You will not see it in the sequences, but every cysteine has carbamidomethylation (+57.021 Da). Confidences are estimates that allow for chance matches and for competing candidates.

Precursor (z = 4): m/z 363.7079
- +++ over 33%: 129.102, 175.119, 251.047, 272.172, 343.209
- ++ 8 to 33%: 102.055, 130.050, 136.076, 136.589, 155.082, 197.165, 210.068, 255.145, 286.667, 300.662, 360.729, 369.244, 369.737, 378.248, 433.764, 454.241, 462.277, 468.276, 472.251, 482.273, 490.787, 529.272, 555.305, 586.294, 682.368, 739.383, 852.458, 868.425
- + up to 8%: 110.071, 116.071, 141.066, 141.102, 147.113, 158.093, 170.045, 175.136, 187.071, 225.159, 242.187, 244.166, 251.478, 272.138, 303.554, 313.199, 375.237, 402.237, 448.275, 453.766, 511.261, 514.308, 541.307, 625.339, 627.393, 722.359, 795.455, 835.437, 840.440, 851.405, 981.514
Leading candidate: KLGVRPSQGGEAPR
Confidence in the match: confident
Also possible: none
Modifications: none; Molecular formula: C61H106N22O19; Precursor mass error: +1.4 ppm; Explained intensity: 55%; Bond coverage: 8 of 13; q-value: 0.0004; Protein's organism: Homo sapiens; Precursor neutral mass: 1450.802 Da; Termini: one end was not made by the enzyme
Annotation: imm(E) (102.055), y2^2+ (136.589), b3-H2O^2+ (141.102), y1-NH3 (158.093), y1 (175.119), int. GE (187.071), b2-NH3 (225.159), b2 (242.187), y2-NH3 (255.145), y2 (272.172), int. GVR (313.199), y3 (343.209), b7-H2O^2+ (360.729), b7^2+ (369.737), b8^2+ (433.764), b9-NH3^2+ (453.766), y4-H2O (454.241), b9^2+ (462.277), y4 (472.251), b10-NH3^2+ (482.273), b10^2+ (490.787), y5-H2O (511.261), y5 (529.272), b11^2+ (555.305), y6 (586.294)

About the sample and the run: Taxon: Homo sapiens. Sample details: material: aortic valve leaflet; extract: 4 M guanidine hydrochloride extract (core matrisome), deglycosylated. Proteins were digested with trypsin. The instrument in this experiment was Q Exactive HF; ions were fragmented by HCD.